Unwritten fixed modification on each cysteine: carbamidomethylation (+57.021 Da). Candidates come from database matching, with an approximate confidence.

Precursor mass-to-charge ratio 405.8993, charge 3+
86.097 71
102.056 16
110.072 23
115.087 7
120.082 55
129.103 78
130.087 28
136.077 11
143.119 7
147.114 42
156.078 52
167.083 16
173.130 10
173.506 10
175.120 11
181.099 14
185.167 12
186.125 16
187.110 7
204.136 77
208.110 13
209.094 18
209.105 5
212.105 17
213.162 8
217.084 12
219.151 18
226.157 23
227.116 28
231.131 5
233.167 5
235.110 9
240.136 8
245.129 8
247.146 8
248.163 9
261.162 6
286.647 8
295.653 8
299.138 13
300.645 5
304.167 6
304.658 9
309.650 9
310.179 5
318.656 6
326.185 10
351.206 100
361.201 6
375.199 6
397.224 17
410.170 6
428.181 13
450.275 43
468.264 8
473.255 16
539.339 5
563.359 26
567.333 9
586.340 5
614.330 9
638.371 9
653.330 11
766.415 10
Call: PKPNSELVFGK
Certainty: very strong
Other possibilities: nothing close
Mods: none; Elemental formula: C56H90N14O16; Calculated mass: 1214.6659 Da; Error: +8.3 ppm; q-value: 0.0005; From protein: Branched-chain-amino-acid aminotransferase, cytosolic (BAT2, P47176); Residues whose order the peaks leave open: P1-K2, P3-E6
Labelled peaks: 86.097 imm(L/I) | 102.056 imm(E) | 120.082 imm(F) | 129.103 y1-H2O | 130.087 y1-NH3 | 147.114 y1 | 185.167 internal LV-CO | 186.125 y2-H2O | 187.110 y2-NH3 | 204.136 y2 | 212.105 internal PN | 213.162 internal LV | 217.084 internal SE | 219.151 internal VF-CO | 226.157 b2 | 247.146 internal VF | 299.138 internal PNS | 304.167 internal VFG | 318.656 b6-NH3²⁺ | 351.206 y3 | 375.199 b7-NH3²⁺ | 428.181 internal PNSE | 450.275 y4 | 563.359 y5 | 653.330 b6 | 766.415 b7

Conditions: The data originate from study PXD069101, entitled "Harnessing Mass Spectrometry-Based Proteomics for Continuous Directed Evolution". This one is from Saccharomyces cerevisiae. Recorded for this sample: method: nano C18 LC, Orbitrap Fusion DDA, label-free. The peptides result from digestion with trypsin. Dissociation method: HCD.